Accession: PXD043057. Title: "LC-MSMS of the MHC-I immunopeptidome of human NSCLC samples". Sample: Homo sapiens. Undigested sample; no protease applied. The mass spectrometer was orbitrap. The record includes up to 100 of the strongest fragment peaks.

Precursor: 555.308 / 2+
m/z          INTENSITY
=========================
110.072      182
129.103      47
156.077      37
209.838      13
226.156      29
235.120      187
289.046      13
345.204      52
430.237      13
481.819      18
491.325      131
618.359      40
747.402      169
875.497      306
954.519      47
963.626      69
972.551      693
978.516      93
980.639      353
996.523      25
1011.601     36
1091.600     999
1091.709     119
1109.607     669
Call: HPKETTRQL
Estimated confidence: 0.99
Modified residues: none
Elemental formula: C47H80N16O15
Calculated monoisotopic mass: 1108.5989 Da
Matched intensity: 56%
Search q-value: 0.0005
Protein match: Zinc finger MYND domain-containing protein 11 (ZMYND11, Q15326)
Location: 48-56
Organism: Homo sapiens
Neutral mass: 1108.601 Da
Peak identities: 618.359 is y5+, 747.402 is y6+, 875.497 is y7+, 972.551 is y8+, 235.120 is b2+, 978.516 is b8+, 345.204 is b3-H2O+, 1109.607 is prec+, 226.156 is int(PK), 110.072 is imm(H)